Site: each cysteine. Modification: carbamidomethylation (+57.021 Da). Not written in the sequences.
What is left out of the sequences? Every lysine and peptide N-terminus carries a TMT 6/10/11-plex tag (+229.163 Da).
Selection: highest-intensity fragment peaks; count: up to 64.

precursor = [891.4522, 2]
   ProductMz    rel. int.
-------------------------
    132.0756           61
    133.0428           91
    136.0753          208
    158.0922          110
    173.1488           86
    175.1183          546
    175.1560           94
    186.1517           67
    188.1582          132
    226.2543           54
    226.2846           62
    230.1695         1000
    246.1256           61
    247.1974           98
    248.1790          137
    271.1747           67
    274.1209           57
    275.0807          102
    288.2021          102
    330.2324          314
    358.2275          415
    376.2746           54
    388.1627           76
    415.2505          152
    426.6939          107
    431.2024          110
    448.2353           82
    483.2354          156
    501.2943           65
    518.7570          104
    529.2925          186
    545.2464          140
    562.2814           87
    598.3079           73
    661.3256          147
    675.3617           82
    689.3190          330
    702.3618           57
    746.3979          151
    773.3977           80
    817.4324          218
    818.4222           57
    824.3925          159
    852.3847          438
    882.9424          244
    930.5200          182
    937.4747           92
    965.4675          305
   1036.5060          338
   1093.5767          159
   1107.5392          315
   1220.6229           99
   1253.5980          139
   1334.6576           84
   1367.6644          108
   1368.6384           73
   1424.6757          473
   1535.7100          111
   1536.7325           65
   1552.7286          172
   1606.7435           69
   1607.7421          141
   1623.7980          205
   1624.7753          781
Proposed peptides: {"QGNCYLAALNCLR": 0.99}
Formula: C72[13C]4H125N22[15N]O22S2
Calculated mass: 1780.8915 Da
Intensity explained: 72%
Source protein: Nuclear pore complex protein Nup160 (NUP160, Q12769)
Position in protein: 1121-1133
Organism: Homo sapiens
Annotation: 230.1695 cleaved tag, 175.1183 y1+, 1424.6757 y12+, 852.3847 b5+, 358.2275 b1+, 1036.5060 b7+, 689.3190 b4+, 1107.5392 b8+, 330.2324 a1+, 965.4675 b6+, 882.9424 p-NH3++, 817.4324 y7+, 136.0753 Y immonium, 529.2925 b3+, 930.5200 y8+, 824.3925 a5+, 1093.5767 y9+, 415.2505 b2+, 746.3979 y6+, 661.3256 a4+, 545.2464 y4-NH3+, 1253.5980 y10+, 431.2024 y3-NH3+, 158.0922 y1-NH3+, 1367.6644 y11+, 275.0807 NC internal, 288.2021 y2+, 1220.6229 b9+, 937.4747 a6+, 133.0428 C(cam) immonium, 562.2814 y4+, 1334.6576 b10+, 675.3617 y5+, 448.2353 y3+, 388.1627 LNC internal, 271.1747 y2-NH3+, 501.2943 a3+, 246.1256 CL-CO internal, 274.1209 CL internal

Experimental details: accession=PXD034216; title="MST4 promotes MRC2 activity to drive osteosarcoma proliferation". The sample derives from Homo sapiens. Sample conditions: strain: SaOS-2; material: osteosarcoma cells; tmt mix: MST4 overexpression and empty vector control, three replicates each. The enzyme used for digestion was trypsin. The spectra come from Orbitrap Fusion, and fragmentation was by HCD.